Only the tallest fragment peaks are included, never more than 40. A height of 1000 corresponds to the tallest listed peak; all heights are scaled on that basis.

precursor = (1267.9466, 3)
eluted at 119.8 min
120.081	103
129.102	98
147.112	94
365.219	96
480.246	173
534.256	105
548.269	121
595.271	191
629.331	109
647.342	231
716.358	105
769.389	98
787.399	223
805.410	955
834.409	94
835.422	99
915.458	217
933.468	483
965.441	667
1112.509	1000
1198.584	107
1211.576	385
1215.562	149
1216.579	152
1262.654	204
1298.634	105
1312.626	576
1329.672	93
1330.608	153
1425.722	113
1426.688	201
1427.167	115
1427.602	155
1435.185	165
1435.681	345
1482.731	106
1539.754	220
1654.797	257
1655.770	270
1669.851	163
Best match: VFADTLSAQPDALNTFNDNLDGGLTVFC[+57.0215]PLDDAFK
Confidence: high, 99%
Alternative assignments: none
Mods: carbamidomethylation on C28
Elemental formula: C169H253N41O57S
Theoretical neutral mass: 3800.7880 Da
Explained intensity: 79%
Bonds covered: 17 of 34
Neutral mass: 3800.818 Da
Residues whose order the peaks leave open: V1-T5, S7-A8, P10-A12, N14-D21, C28-L30, A33-F34
Assigned peaks: y1 147.112, y3 365.219, y4 480.246, y5 595.271, y8 965.441, y9 1112.509, y10 1211.576, y11 1312.626, y12 1425.722, y13 1482.731, y14 1539.754, y26²⁺ 1435.185, b5 534.256, b6 647.342, b8 805.410, b9 933.468, b12 1216.579, b13 1329.672, y1-H2O 129.102, b6-H2O 629.331, b7-H2O 716.358, b8-H2O 787.399, b9-H2O 915.458, b12-H2O 1198.584, b14-NH3 1426.688, imm(F) 120.081, y26²⁺ M+1 1435.681

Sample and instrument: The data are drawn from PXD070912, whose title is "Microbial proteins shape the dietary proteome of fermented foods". Digested with trypsin. Fragment spectra were generated by HCD and measured on Orbitrap Exploris 480.